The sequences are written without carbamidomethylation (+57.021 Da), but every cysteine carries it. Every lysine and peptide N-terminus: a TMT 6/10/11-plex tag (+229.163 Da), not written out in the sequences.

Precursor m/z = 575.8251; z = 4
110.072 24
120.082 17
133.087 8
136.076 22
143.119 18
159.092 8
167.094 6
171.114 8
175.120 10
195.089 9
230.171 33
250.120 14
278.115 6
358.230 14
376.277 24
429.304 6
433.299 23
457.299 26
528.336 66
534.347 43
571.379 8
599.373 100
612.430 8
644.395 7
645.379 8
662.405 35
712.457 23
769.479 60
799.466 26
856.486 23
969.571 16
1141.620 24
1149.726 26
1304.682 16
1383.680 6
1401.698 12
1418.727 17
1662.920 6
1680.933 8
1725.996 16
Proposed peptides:
* GAVAALGINYGDLGHQTGK - confident, 99%
Formula: C96[13C]8H168N26[15N]2O30; Monoisotopic mass: 2299.2690 Da; Share of listed intensity explained: 86%; Bonds covered: 16 of 18; Taxon: Cupriavidus necator; Observed mass: 2299.271 Da
Annotation:
599.373 → b5
528.336 → b4
769.479 → b7
534.347 → y3
662.405 → y4
230.171 → intact tag
457.299 → b3
799.466 → y5
376.277 → y1
110.072 → immonium H
1141.620 → y9
856.486 → y6
712.457 → b6
433.299 → y2
136.076 → immonium Y
143.119 → int. AV-CO
1418.727 → y11
969.571 → y7
1304.682 → y10
250.120 → int. NY-CO
358.230 → b2
1401.698 → y11-NH3
195.089 → int. GH
171.114 → int. AV
571.379 → a5
645.379 → y4-NH3
644.395 → y4-H2O
167.094 → int. GH-CO
429.304 → a3
278.115 → int. NY

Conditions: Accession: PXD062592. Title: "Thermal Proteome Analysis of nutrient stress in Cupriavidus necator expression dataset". Source organism: Cupriavidus necator H16. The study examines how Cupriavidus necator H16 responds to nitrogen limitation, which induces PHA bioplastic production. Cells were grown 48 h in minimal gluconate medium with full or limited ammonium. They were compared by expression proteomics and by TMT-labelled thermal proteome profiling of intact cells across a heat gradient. The sample: strain: H16; material: cells. The digestion used trypsin. The mass spectrometer was Q Exactive. Fragments with a clear isotope pattern were recalculated as singly charged ions.